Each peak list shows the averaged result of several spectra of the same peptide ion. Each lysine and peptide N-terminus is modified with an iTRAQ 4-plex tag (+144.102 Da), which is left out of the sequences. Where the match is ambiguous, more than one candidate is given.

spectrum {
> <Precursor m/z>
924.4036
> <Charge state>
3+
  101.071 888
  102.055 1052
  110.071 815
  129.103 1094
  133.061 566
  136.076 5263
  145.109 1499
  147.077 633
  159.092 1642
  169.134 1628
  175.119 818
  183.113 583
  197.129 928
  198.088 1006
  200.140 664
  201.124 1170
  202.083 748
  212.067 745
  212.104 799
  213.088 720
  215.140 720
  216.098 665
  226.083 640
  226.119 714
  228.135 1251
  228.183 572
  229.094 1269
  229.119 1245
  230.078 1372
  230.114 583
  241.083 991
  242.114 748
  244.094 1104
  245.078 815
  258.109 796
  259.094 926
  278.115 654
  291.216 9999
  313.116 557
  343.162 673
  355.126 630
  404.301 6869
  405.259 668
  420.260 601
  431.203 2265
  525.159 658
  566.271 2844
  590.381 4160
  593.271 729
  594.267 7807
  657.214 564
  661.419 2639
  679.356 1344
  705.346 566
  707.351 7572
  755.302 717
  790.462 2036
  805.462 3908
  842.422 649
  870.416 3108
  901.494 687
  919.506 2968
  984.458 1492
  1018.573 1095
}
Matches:
1. DGNYIYNES(ph)DNDEVEEAWLK (99%)
Modified residues: phosphorylation on S9
Calculated monoisotopic mass: 2770.1891 Da
Bond coverage: 12 of 19
Order not fixed by the main ion series: D1-N3, E8-E13
Identified fragments: 102.055: E immonium, 136.076: Y immonium, 145.109: cleaved tag, 159.092: W immonium, 201.124: internal EV-CO, 202.083: internal DN-CO, 216.098: internal NE-CO, 226.083: internal NE-H2O, 229.119: internal EV, 230.078: internal DN, 241.083: internal EE-H2O, 244.094: internal NE, 245.078: internal DE, 259.094: internal EE, 278.115: internal NY, 291.216: y1, 404.301: y2, 431.203: b3, 566.271: a4, 590.381: y3, 594.267: b4, 661.419: y4, 679.356: a5, 707.351: b5, 790.462: y5, 842.422: a6, 870.416: b6, 901.494: y6-H2O, 919.506: y6, 984.458: b7, 1018.573: y7

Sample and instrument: The specimen is from Plasmodium falciparum. Fragmentation was carried out by HCD.